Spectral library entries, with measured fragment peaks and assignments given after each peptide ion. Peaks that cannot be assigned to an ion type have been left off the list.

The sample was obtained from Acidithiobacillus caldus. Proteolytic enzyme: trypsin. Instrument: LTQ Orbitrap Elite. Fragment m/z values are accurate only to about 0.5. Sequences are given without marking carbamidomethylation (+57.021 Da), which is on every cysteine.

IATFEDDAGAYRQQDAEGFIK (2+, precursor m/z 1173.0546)
464.31   263 "y4"
664.41   782 "y6"
777.46   309 "y14 2+"
779.53   172 "y7"
792.40   108 "b7"
834.97   288 "y15 2+"
890.44   115 "y8-NH3"
892.54   137 "y16 2+ or a9"
1080.99   120 "y19 2+"
1354.81   103 "y11"
1482.75   218 "y13"
1553.80   725 "y14"
1554.79   378 "y14 isotope"
1668.81   181 "y15"
1681.79   1000 "b15"
1682.84   550 "b15 isotope"
1752.90   89 "b16"
1881.82   354 "b17"
1882.77   176 "b17 isotope"
Estimated confidence: very strong

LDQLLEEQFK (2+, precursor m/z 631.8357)
357.20   260 "b3"
422.26   80 "y3"
442.29   89 "a4"
470.29   255 "b4"
517.85   255 "y8 2+"
551.32   437 "y4"
566.36   150 "b5-NH3"
583.38   336 "b5"
622.88   486 "parent-H2O 2+"
680.39   928 "y5"
681.37   155 "y5 isotope"
712.46   221 "b6"
793.45   1000 "y6"
794.47   208 "y6 isotope"
841.50   87 "b7"
906.55   356 "y7"
907.56   154 "y7 isotope"
969.55   108 "b8"
1034.63   97 "y8"
1116.60   128 "b9"
Estimated confidence: very strong

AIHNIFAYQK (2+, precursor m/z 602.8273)
275.12   18 "y2"
304.16   67 "b3-H2O"
322.17   68 "b3"
436.21   59 "b4"
438.31   65 "y3"
509.34   83 "y4"
510.81   1000 "y8 2+"
549.38   131 "b5"
593.79   117 "parent-H2O 2+"
656.39   229 "y5"
657.39   72 "y5 isotope"
696.41   61 "b6"
697.47   13 "b6 isotope"
767.51   77 "b7"
769.47   110 "y6"
770.38   33 "y6 isotope"
883.42   259 "y7"
930.56   37 "b8"
931.56   18 "b8 isotope"
1020.56   73 "y8"
1021.56   32 "y8 isotope"
1058.65   24 "b9"
Estimated confidence: very strong